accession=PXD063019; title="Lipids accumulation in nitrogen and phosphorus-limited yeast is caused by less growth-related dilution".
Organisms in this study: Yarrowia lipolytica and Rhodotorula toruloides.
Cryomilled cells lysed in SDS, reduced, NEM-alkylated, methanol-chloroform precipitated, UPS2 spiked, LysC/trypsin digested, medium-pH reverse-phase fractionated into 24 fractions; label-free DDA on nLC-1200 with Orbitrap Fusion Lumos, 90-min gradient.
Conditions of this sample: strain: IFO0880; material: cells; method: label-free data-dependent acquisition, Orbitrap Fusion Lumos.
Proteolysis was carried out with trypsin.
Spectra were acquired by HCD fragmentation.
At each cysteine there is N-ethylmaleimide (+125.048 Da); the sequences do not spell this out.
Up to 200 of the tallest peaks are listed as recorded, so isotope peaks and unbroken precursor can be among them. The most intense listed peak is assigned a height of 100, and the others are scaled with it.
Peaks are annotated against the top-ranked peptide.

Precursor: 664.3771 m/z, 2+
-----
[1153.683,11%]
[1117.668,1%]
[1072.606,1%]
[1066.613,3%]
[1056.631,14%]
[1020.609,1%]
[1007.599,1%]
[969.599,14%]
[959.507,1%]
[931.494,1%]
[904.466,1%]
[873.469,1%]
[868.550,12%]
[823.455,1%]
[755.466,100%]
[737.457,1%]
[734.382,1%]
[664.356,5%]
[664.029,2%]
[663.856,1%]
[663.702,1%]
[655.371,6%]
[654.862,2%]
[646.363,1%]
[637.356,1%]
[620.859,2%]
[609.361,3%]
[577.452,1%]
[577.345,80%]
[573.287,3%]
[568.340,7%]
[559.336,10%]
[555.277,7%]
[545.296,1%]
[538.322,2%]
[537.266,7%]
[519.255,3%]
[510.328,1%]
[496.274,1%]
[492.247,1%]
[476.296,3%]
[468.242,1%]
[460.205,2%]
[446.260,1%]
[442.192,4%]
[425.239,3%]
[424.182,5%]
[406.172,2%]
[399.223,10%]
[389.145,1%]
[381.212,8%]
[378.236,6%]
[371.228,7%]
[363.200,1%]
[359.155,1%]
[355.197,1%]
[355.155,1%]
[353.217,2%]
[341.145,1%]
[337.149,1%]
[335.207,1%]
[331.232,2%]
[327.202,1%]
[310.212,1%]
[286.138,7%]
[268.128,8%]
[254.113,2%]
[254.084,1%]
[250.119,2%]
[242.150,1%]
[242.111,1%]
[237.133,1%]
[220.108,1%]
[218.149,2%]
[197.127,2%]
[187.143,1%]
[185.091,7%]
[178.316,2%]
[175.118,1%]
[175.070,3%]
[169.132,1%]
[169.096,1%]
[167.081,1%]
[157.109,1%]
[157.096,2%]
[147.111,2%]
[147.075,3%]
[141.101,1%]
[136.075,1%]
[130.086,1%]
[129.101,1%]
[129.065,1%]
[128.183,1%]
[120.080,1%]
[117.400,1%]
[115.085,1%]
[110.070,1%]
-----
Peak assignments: 147.111 -> y1 +K; 218.149 -> y2 +A; 331.232 -> y3 +L; 446.260 -> y4 +D; 559.336 -> y5 +L; 755.466 -> y7 +PV; 378.236 -> y7++; 868.550 -> y8 +I; 969.599 -> y9 +T; 1056.631 -> y10 +S; 1153.683 -> y11 +P; 577.345 -> y11++; 620.859 -> y12++ +S; 175.070 -> b2 +SS; 359.155 -> b4 +PS; 460.205 -> b5 +T; 573.287 -> b6 +I; 129.101 -> y1-H2O; 130.086 -> y1-NH3; 737.457 -> y7-H2O; 476.296 -> y9-H2O++; 568.340 -> y11-H2O++; 254.113 -> b3-H2O; 341.145 -> b4-H2O; 442.192 -> b5-H2O; 555.277 -> b6-H2O; 147.075 -> a2; 545.296 -> a6; 655.371 -> prec-H2O++; 157.096 -> internal SP-CO; 167.081 -> internal SP-H2O; 169.132 -> internal PV-CO; 185.091 -> internal SP; 197.127 -> internal PV; 268.128 -> internal PST-H2O; 286.138 -> internal PST; 310.212 -> internal IPV; 399.223 -> internal PSTI; 425.239 -> internal PVLD; 496.274 -> internal PSTIP; 538.322 -> internal PVLDL; 609.361 -> internal PVLDLA
Peptide: SSPSTIPVLDLAK, 0.99
Mods: none; Molecular formula: C59H102N14O20; Calculated monoisotopic mass: 1326.7395 Da; Precursor mass error: +0.1 ppm; Protein: FGENESH: predicted gene_12.182 protein (FGENESH: predicted gene_12.182, A0A0K3CSJ5); Protein positions: 172-184; Taxon: Rhodotorula toruloides; Precursor neutral mass: 1326.740 Da